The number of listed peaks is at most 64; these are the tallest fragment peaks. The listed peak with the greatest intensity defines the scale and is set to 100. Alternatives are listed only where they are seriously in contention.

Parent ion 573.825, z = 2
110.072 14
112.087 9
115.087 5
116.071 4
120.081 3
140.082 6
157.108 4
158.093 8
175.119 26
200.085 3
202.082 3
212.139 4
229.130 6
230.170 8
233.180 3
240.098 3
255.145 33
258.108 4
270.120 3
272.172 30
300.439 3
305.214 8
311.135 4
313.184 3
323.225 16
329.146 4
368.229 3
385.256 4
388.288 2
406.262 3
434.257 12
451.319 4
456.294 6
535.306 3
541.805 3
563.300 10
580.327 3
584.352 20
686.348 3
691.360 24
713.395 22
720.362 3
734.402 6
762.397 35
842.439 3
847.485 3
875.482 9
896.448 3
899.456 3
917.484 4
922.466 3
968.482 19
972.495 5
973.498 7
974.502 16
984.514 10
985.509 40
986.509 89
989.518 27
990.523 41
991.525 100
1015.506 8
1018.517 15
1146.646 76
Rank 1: [+304.2071]-EEQALPR (0.99)
Molecular formula: C43[13C]7H84N12[15N]2O16
Backbone bonds with an ion: 6 of 6
Neutral mass: 1145.635 Da
Stretches of unproven order: none
Peak identities: 112.087: imm R-NH3; 157.108: y1-H2O; 158.093: y1-NH3; 175.119: y1; 255.145: y2-NH3; 272.172: y2; 305.214: whole tag; 311.135: int(EQA-H2O); 329.146: int(EQA); 368.229: y3-NH3; 385.256: y3; 406.262: a1; 434.257: b1; 456.294: y4; 535.306: a2; 563.300: b2; 584.352: y5; 691.360: b3; 713.395: y6; 734.402: a4; 762.397: b4; 847.485: a5; 875.482: b5; 1146.646: prec

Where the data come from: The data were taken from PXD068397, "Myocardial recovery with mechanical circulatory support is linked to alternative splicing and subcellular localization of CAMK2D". Sampled organism(s): Homo sapiens. The proteins underwent trypsin digestion. Data acquired on Q Exactive HF-X. Peaks come from MaxQuant's processed lists, in which most multiply charged fragments are given as 1+.